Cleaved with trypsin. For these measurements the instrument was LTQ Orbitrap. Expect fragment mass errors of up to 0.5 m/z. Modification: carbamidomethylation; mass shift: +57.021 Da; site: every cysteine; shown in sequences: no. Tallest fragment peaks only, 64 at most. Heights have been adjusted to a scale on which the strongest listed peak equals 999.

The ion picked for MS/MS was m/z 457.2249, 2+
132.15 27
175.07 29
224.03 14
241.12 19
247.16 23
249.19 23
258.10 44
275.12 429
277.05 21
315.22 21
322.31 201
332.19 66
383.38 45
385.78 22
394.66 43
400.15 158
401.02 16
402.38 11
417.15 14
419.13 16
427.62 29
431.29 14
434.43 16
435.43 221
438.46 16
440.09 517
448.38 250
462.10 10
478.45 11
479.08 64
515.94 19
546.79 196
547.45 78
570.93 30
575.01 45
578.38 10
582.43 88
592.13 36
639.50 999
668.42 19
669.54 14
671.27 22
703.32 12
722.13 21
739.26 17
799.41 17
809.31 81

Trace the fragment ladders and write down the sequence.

A neutral mass of 912.435 Da follows from the precursor at m/z 457.2249 with charge 2+.

With water plus a proton (19.018) as the starting point, the y ladder from the C-terminus reads:
y1 175.07: +156.05 = R
y2 322.31: +147.24 = F
y3 435.43: +113.12 = L/I
y4 582.43: +147.00 = F
y5 639.50: +57.07 = G
The gap from the last y ion to the whole peptide (MH+) is 273.94, which corresponds to a gap that may be C(+57.02) + N, or H + H (this step gives no order)

b fragments, read from the N-terminus, starting with one proton (1.007):
b2 275.12: +274.11 = a gap that may be C(+57.02) + N, or H + H (this step gives no order)
b3 332.19: +57.07 = G
b4 479.08: +146.89 = F
Going from the last b ion to the whole peptide (MH+ minus water): 416.35 = a gap of unknown composition

Sequence with mass gaps: [gap 274.11]GFLFR. I and L are not distinguished.

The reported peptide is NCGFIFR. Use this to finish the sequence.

The gap of 274.11 is NC[+57.0215], calculated 274.074.
The whole peptide comes to 912.428 Da, against 912.435 measured.

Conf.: 0.99
What each peak is:
y1: 175.07
a2: 247.16
b2-NH3: 258.10
b2: 275.12
b3-NH3: 315.22
y2: 322.31
b3: 332.19
y6++: 400.15
y3: 435.43
precursor-H2O++: 448.38
b4: 479.08
y4: 582.43
y5: 639.50